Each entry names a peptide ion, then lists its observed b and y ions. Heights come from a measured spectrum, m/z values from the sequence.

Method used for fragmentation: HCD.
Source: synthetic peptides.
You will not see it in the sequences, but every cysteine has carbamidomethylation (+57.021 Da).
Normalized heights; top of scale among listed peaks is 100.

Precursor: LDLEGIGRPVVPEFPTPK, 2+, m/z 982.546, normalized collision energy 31
147.113	9	y1
229.118	5	b2
244.166	100	y2
345.213	3	y3
442.266	23	y4
528.266	5	b5
589.334	25	y5
623.861	3	b12(2+)
641.350	4	b6
747.427	15	y14(2+)
761.917	3	b14(2+)
811.949	5	y15(2+)
815.430	30	y7
854.473	14	b8
868.491	42	y16(2+)
1050.594	7	b10
1110.619	10	y10
1149.663	48	b11
1266.720	4	y11
1323.742	6	y12
1375.758	61	b13
1493.848	4	y14
1522.826	50	b14
1720.927	39	b16

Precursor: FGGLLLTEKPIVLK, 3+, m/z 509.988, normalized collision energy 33
147.113	64	y1
205.097	74	b2
260.197	56	y2
262.119	41	b3
285.205	8	y5(2+)
349.252	3	y6(2+)
359.265	17	y3
375.203	11	b4
413.773	2	y7(2+)
464.297	28	y8(2+)
472.349	2	y4
488.287	8	b5
520.839	43	y9(2+)
569.402	48	y5
577.381	41	y10(2+)
585.350	2	b11(2+)
601.371	2	b6
633.923	9	y11(2+)
662.434	38	y12(2+)
690.945	100	y13(2+)
697.497	20	y6
826.540	21	y7
927.587	64	y8
1040.671	39	y9
1153.755	7	y10
1169.693	1	b11

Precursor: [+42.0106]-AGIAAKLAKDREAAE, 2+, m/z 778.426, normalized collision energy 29
148.060	2	y1
171.076	2	b2
219.098	2	y2
284.160	69	b3
355.198	100	b4
426.235	27	b5
501.764	2	y9(2+)
554.330	2	b6
565.812	19	y10(2+)
569.341	4	b11(2+)
575.278	25	y5
601.330	20	y11(2+)
633.862	11	b12(2+)
636.849	31	y12(2+)
667.414	24	b7
669.380	26	b13(2+)
690.305	19	y6
693.391	5	y13(2+)
704.899	41	b14(2+)
721.902	15	y14(2+)
738.451	10	b8
818.400	25	y7
866.546	3	b9
889.437	55	y8
981.573	7	b10
1002.521	63	y9
1130.616	28	y10
1137.674	1	b11
1201.654	23	y11
1272.691	27	y12

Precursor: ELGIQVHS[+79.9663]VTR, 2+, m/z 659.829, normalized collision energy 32
175.119	50	y1
243.134	19	b2
276.167	34	y2
300.155	100	b3
413.239	19	b4
510.255	16	y8(2+)
538.766	62	y9(2+)
542.233	26	y4
595.308	23	y10(2+)
679.292	38	y5
778.361	46	y6
1076.525	24	y9